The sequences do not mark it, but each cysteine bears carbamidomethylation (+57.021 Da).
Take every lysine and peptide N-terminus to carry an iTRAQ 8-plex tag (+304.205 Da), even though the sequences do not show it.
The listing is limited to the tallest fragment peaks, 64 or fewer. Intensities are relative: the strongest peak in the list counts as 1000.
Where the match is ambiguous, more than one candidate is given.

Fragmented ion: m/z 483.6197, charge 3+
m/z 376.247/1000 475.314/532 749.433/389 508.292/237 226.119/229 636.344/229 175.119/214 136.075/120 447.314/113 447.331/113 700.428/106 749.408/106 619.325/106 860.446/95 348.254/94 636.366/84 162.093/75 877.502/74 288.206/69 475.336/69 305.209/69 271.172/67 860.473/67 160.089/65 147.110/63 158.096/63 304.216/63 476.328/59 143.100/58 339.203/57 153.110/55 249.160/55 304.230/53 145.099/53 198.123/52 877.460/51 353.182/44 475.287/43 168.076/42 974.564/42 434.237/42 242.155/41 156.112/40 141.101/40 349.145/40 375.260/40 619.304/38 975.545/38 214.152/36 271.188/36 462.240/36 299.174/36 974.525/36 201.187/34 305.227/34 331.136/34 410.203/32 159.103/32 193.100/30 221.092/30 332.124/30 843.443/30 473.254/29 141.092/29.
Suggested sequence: AVPQLQGYLR [99%]
Modifications: only the fixed ones | Error: -5.6 ppm | Share of listed intensity explained: 64% | Backbone bonds with an ion: 8 of 9 | Organism: Mus musculus | Order taken from the database: G7-Y8
Matched peaks: 136.075 immonium Y, 175.119 y1, 198.123 int. PQ-CO, 221.092 int. GY, 226.119 int. PQ, 271.172 y2-NH3, 288.206 y2, 339.203 int. PQL, 348.254 a1, 376.247 b1, 434.237 y3-NH3, 447.331 a2, 475.314 b2, 508.292 y4, 619.325 y5-NH3, 636.344 y5, 700.428 b4, 749.433 y6, 860.473 y7-NH3, 877.502 y7, 974.525 y8

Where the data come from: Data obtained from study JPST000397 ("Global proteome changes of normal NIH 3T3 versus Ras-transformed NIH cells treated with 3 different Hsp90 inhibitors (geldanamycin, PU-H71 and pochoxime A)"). The sample derives from Mus musculus. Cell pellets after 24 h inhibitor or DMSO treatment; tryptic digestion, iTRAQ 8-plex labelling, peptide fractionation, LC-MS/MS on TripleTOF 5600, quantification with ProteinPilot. Enzyme: trypsin. Note that the instrument was TripleTOF 5600.